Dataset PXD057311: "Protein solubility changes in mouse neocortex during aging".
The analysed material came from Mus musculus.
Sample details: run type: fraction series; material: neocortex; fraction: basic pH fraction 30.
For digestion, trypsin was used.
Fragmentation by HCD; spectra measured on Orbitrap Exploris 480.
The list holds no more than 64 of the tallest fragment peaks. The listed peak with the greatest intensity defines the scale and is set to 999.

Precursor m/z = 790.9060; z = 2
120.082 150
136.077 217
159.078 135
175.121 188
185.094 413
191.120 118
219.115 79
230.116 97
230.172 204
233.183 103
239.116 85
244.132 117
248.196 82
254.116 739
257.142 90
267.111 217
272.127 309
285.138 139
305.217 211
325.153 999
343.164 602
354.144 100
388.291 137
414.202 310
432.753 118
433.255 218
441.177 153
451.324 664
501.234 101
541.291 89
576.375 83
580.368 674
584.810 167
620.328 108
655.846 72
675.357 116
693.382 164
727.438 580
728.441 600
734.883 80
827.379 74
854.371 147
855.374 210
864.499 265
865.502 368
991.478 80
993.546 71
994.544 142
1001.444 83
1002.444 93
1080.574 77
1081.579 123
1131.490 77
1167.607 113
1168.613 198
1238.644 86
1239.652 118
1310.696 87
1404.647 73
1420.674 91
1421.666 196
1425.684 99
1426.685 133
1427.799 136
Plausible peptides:
* (+42.01)-AASAASSEHFEK(+304.21) (confidence 99%)
Modifications: acetylation on the N-terminus and a TMTpro tag on K12
Formula: C62[13C]7H106N16[15N]2O24
Error: +10.8 ppm
Cleavages seen: 10 of 11
Precursor neutral mass: 1579.797 Da
What each peak is:
120.082 150 immonium F
136.077 217 ?
159.078 135 AS internal
175.121 188 ?
185.094 413 b2
191.120 118 ?
219.115 79 ?
230.116 97 ASA internal
230.172 204 ?
233.183 103 ?
239.116 85 EH-CO internal
244.132 117 a3
248.196 82 ?
254.116 739 b3-H2O
257.142 90 HF-CO internal
267.111 217 EH internal
272.127 309 b3
285.138 139 HF internal
305.217 211 whole tag
325.153 999 b4-H2O
343.164 602 b4
354.144 100 SEH internal
388.291 137 ?
414.202 310 b5
432.753 118 ?
433.255 218 ?
441.177 153 SSEH internal
451.324 664 y1
501.234 101 b6
541.291 89 ?
576.375 83 ?
580.368 674 y2
584.810 167 ?
620.328 108 ?
655.846 72 ?
675.357 116 ?
693.382 164 ?
727.438 580 y3
728.441 600 ?
734.883 80 ?
827.379 74 ?
854.371 147 b9
855.374 210 ?
864.499 265 y4
865.502 368 ?
991.478 80 ?
993.546 71 y5
994.544 142 ?
1001.444 83 b10
1002.444 93 b10 iso1
1080.574 77 y6
1081.579 123 ?
1131.490 77 ?
1167.607 113 y7
1168.613 198 ?
1238.644 86 y8
1239.652 118 y8 iso1
1310.696 87 ?
1404.647 73 ?
1420.674 91 ?
1421.666 196 ?
1425.684 99 ?
1426.685 133 ?
1427.799 136 ?